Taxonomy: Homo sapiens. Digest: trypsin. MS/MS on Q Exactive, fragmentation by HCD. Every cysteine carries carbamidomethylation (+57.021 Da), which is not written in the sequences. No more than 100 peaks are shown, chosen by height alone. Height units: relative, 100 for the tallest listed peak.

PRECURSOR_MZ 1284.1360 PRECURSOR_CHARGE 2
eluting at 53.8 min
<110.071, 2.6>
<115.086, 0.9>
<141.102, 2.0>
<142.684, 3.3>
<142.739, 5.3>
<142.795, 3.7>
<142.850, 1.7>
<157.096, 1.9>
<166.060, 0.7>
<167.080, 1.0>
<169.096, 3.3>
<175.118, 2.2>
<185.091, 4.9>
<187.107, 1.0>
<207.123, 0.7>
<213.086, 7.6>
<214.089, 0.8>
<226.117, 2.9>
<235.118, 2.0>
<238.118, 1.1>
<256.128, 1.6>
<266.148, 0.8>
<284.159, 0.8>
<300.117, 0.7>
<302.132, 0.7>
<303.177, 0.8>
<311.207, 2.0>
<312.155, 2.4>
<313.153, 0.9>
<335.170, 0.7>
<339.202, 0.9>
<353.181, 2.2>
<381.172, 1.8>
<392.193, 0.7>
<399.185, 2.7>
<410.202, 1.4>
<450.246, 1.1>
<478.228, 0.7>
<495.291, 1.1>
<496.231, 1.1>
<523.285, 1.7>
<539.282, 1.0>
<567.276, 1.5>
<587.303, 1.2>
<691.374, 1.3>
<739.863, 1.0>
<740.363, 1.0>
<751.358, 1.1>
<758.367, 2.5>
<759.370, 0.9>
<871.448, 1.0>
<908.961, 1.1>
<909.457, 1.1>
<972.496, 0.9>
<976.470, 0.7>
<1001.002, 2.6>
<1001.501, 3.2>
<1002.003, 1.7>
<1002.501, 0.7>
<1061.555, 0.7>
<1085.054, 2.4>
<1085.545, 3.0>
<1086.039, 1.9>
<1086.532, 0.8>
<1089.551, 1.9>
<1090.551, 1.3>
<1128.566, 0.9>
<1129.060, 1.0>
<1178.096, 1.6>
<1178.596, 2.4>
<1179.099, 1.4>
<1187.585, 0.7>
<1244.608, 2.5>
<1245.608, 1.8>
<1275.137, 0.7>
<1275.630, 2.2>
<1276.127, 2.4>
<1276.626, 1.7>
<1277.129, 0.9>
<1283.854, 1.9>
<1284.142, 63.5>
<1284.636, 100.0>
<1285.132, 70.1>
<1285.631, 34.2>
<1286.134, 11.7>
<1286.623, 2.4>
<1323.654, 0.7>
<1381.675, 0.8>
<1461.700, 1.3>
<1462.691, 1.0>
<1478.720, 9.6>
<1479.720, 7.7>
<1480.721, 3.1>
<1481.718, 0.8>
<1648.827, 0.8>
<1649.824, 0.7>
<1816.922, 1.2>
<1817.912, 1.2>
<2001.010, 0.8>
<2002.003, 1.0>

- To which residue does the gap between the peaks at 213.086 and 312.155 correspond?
  The separation is 99.069, consistent with valine (V) at residue mass 99.068.

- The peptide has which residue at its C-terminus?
  It is arginine (R).

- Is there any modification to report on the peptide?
  None to report.

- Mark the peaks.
  110.071 is imm. H, 141.102 is internal-PA-CO, 169.096 is internal-PA, 175.118 is y1, 185.091 is a2, 187.107 is internal-VS, 207.123 is internal-PH-CO, 213.086 is b2, 214.089 is b2 M+1, 226.117 is internal-PAG, 235.118 is internal-PH, 238.118 is internal-SPA-H2O, 256.128 is internal-SPA, 266.148 is internal-PAP, 284.159 is a3, 302.132 is internal-DVS, 303.177 is y2, 312.155 is b3, 339.202 is internal-PAGI, 353.181 is internal-SPAP, 381.172 is b4-H2O, 399.185 is b4, 410.202 is internal-PSPAG, 450.246 is y3, 478.228 is b5-H2O, 523.285 is internal-PSPAGI, 539.282 is a6, 567.276 is b6, 587.303 is y4, 739.863 is y13++, 740.363 is y13++ M+1, 751.358 is b8, 758.367 is y6, 759.370 is y6 M+1, 871.448 is y7, 908.961 is y17++, 909.457 is y17++ M+1, 972.496 is y8, 976.470 is b11, 1001.002 is y19++, 1001.501 is y19++ M+1, 1002.003 is y19++ M+2, 1002.501 is y19++ M+3, 1061.555 is a12, 1085.054 is y21++, 1089.551 is b12, 1090.551 is b12 M+1, 1128.566 is y22++, 1129.060 is y22++ M+1, 1178.096 is y23++, 1178.596 is y23++ M+1, 1179.099 is y23++ M+2, 1187.585 is y10, 1244.608 is y11, 1245.608 is y11 M+1, 1275.137 is precursor-H2O++, 1275.630 is precursor-NH3++, 1276.127 is precursor-NH3++ M+1, 1276.626 is precursor-NH3++ M+2, 1277.129 is precursor-NH3++ M+3, 1284.142 is precursor++, 1284.636 is precursor++ M+1, 1285.132 is precursor++ M+2, 1285.631 is precursor++ M+3, 1323.654 is b14, 1381.675 is y12, 1461.700 is y13-NH3, 1462.691 is y13-NH3 M+1, 1478.720 is y13, 1479.720 is y13 M+1, 1480.721 is y13 M+2, 1481.718 is y13 M+3, 1648.827 is y15, 1649.824 is y15 M+1, 1816.922 is y17, 1817.912 is y17 M+1, 2001.010 is y19, 2002.003 is y19 M+1

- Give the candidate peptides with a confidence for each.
  PDVSPAPSPAGIPHGSQTIGNHFQR
Assignment confidence: confident, 99%